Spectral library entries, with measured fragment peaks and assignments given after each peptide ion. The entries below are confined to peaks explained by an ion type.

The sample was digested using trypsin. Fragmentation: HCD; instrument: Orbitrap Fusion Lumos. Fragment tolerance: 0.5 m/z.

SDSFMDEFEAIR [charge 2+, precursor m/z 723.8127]
1010.49 = 999 y8; 879.46 = 990 y7; 440.17 = 697 y7++;
764.46 = 445 y6; 880.42 = 413 y7 isotope; 1011.45 = 390 y8 isotope;
635.36 = 311 y5; 488.26 = 298 y4; 203.06 = 285 b2;
175.08 = 246 a2 or y1; 505.99 = 216 y8++; 1244.62 = 211 y10;
419.20 = 197 b4-H2O; 1157.68 = 196 y9; 359.25 = 189 y3;
290.12 = 187 b3; 1245.50 = 182 y10 isotope; 765.43 = 168 y6 isotope;
437.21 = 146 b4
Confidence in the match: very strong, 99%

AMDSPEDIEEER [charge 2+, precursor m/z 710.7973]
1016.51 = 999 y8; 508.84 = 708 y8++; 1218.55 = 655 y10;
1017.48 = 625 y8 isotope; 1103.48 = 590 y9; 175.07 = 499 a2 or y1;
790.41 = 399 y6; 1219.62 = 373 y10 isotope; 675.40 = 295 y5;
203.04 = 250 b2; 919.40 = 236 y7; 318.14 = 197 b3;
562.27 = 183 y4; 304.10 = 154 y2; 433.34 = 129 y3;
1104.47 = 129 y9 isotope; 676.37 = 129 y5 isotope; 405.24 = 122 b4;
920.56 = 120 y7 isotope; 552.38 = 113 y9++; 1200.50 = 107 y10-H2O;
387.18 = 92 b4-H2O; 791.39 = 89 y6 isotope; 631.36 = 80 b6
Confidence in the match: very strong, 99%